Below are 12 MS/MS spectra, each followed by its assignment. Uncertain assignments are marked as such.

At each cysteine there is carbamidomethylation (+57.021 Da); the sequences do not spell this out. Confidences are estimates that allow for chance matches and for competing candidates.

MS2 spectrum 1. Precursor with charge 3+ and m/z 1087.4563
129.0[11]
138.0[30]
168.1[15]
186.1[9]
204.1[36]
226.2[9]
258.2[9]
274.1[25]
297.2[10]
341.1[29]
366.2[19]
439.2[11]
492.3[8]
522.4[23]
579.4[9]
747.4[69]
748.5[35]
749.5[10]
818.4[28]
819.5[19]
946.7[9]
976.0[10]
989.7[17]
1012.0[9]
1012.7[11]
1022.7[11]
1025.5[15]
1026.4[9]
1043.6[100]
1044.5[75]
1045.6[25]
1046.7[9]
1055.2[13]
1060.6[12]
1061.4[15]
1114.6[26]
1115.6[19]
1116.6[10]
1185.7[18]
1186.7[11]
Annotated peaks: none
Best match: none found

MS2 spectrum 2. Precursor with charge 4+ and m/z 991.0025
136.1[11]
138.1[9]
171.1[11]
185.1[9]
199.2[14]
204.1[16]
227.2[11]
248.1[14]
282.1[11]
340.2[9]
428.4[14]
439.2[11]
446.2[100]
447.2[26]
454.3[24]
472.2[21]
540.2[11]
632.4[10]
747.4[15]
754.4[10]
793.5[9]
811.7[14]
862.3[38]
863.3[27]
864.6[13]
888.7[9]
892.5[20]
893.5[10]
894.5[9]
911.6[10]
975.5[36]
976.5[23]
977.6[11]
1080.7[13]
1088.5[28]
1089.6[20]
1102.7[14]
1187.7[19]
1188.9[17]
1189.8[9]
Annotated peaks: none
Best match: no peptide assigned

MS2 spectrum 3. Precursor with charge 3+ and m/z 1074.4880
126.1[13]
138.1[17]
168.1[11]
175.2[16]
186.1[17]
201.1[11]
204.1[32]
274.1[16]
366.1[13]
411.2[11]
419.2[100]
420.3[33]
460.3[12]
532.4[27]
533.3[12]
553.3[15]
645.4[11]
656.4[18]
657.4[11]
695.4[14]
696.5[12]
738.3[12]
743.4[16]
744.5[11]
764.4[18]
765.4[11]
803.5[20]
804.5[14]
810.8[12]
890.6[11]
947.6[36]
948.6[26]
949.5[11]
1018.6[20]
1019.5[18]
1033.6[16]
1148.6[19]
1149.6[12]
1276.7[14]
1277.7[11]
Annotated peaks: none
Best match: no peptide assigned

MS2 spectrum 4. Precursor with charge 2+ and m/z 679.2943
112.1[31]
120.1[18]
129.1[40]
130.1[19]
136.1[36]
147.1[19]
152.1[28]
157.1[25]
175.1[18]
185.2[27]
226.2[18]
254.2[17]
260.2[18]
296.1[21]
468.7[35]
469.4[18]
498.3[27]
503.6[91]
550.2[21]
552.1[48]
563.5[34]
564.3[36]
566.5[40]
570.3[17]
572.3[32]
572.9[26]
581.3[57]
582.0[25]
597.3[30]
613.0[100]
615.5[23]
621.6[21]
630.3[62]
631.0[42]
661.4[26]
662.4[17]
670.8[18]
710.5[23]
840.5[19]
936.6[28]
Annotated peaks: 147.1 y1 +K, 260.2 y2 +L, 498.3 y4 +TH, 597.3 y5 +V, 710.5 y6 +L, 936.6 y8 +PE, 468.7 y8++, 129.1 y1-H2O, 503.6 y9-H3PO4++, 157.1 b2-H3PO4, 550.2 b5-H3PO4, 630.3 precursor-H3PO4++
Best match: SS(+79.97)S(+79.97)PELVTHLK (confidence 65%); alternatively S(+79.97)SS(+79.97)PELVTHLK (confidence 30%)
The fragments leave the site open.

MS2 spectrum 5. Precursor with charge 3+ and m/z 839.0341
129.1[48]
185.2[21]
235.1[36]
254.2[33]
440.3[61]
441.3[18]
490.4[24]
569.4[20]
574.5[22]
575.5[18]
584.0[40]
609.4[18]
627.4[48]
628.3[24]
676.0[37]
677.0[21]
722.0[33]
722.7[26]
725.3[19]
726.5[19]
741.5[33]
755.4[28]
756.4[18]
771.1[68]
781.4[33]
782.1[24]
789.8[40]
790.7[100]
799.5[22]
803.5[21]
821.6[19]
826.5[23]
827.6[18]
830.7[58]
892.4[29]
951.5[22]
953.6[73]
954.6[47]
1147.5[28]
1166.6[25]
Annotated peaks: 440.3 y4, 569.4 y5 +E, 755.4 y6 +W, 826.5 y7 +A, 1166.6 y11, 627.4 y12++ +S, 676.0 y13++ +P, 726.5 y14++ +T, 803.5 y16++ +PG, 951.5 y18++ +ES(+79.97), 254.2 b2 +RP, 781.4 b15++, 725.3 b7-H2O, 892.4 b8-H2O, 1147.5 b11-H2O, 129.1 a1, 441.3 y4 M+1
Best match: RPSADSES(+79.97)PGTPSPDGAAWEPPAR (confidence 45%); alternatively RPSADS(+79.97)ESPGTPSPDGAAWEPPAR (confidence 25%); alternatively RPS(+79.97)ADSESPGTPSPDGAAWEPPAR (confidence 20%); alternatively RPSADSESPGT(+79.97)PSPDGAAWEPPAR (confidence 10%)
The fragments leave the site open.

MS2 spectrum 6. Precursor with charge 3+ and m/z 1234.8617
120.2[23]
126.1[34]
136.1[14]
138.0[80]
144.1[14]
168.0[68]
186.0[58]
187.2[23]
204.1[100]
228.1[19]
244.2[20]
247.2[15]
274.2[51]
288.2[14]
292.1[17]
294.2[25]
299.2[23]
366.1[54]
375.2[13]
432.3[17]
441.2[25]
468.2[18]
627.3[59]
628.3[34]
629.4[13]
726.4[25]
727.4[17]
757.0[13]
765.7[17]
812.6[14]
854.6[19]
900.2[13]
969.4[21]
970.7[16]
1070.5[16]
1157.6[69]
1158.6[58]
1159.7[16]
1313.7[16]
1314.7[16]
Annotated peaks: none
Best match: none found

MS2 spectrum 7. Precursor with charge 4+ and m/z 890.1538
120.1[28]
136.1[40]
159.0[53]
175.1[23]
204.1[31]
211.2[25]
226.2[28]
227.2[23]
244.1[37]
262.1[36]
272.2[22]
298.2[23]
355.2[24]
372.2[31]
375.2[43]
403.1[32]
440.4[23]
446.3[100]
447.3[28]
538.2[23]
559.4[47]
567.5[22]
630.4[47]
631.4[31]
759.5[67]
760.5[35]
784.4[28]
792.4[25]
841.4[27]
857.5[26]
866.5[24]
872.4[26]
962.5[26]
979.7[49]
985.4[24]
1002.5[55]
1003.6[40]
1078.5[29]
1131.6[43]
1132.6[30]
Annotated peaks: none
Best match: not identified

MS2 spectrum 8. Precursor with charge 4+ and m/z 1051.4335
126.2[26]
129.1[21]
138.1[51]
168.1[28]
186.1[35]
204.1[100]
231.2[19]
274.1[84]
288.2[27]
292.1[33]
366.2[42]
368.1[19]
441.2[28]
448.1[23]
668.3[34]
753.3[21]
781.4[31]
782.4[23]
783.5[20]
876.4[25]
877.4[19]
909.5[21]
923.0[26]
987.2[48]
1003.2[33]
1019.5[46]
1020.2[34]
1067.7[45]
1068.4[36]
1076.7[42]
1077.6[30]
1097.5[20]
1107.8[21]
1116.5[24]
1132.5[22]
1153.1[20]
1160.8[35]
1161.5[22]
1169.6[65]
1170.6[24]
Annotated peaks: none
Best match: not identified

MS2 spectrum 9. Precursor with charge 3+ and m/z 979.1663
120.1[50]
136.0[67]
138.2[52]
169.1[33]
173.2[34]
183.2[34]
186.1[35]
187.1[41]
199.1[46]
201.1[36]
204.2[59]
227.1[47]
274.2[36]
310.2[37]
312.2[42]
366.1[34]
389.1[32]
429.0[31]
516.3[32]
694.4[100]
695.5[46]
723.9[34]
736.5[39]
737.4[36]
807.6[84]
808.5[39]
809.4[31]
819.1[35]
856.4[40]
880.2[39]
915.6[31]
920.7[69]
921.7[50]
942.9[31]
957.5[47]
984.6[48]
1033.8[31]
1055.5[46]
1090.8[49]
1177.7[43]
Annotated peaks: none
Best match: no reliable match

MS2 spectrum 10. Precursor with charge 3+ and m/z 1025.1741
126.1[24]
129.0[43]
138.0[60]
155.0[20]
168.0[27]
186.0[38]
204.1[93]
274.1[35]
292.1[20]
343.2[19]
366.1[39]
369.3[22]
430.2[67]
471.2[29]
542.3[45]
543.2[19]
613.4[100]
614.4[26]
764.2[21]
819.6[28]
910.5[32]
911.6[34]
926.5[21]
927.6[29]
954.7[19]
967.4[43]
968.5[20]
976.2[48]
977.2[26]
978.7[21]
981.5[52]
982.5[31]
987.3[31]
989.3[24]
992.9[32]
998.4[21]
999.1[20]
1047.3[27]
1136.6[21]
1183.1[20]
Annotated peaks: none
Best match: none found

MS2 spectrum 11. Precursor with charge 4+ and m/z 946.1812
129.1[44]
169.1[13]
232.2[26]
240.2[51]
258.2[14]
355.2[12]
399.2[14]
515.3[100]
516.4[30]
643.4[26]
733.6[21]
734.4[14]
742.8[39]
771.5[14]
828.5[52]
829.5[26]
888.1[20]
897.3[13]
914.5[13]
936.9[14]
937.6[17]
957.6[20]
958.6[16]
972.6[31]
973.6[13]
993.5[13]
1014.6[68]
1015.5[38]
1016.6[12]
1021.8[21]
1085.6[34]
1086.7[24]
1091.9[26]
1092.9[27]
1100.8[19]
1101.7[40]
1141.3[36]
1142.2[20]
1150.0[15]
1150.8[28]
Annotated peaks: 232.2 y2 +GR, 515.3 y4 +PW, 643.4 y5 +Q, 771.5 y6 +Q, 828.5 y7 +G, 957.6 y8 +E, 1014.6 y9 +G, 1085.6 y10 +A, 258.2 b2 +EK, 355.2 b3 +P, 1021.8 b18++, 1100.8 b20++ +SA, 240.2 b2-H2O, 972.6 b18-H3PO4++, 1141.3 b21-H2O++, 734.4 b20+++ or b21-H3PO4+++, 1150.0 b21++ or b22-H3PO4++, 516.4 y4 M+1, 829.5 y7 M+1, 958.6 y8 M+1, 1015.5 y9 M+1, 1086.7 y10 M+1
Best match: EKPTDTEGLEGS(+79.97)PEKHEPSAVPATEAGEGQQPWGR (confidence 60%); alternatively EKPTDTEGLEGSPEKHEPS(+79.97)AVPATEAGEGQQPWGR (confidence 15%); alternatively EKPTDT(+79.97)EGLEGSPEKHEPSAVPATEAGEGQQPWGR (confidence 10%); alternatively EKPT(+79.97)DTEGLEGSPEKHEPSAVPATEAGEGQQPWGR (confidence 10%)
The fragments leave the site open.

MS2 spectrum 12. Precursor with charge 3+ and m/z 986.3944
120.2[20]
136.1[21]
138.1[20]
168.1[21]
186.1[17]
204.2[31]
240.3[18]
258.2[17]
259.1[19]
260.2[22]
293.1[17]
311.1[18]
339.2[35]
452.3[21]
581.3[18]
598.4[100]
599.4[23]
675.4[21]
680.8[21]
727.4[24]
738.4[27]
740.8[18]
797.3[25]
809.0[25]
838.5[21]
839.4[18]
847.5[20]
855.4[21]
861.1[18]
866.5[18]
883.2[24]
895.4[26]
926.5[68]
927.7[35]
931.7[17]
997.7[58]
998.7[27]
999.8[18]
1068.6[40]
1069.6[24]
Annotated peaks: none
Best match: unassigned

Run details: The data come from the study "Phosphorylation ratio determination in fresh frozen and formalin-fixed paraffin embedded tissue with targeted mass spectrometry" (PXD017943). The sample was taken from Homo sapiens. The instrument used was Orbitrap Fusion Lumos. Fragment m/z values are accurate only to about 0.5.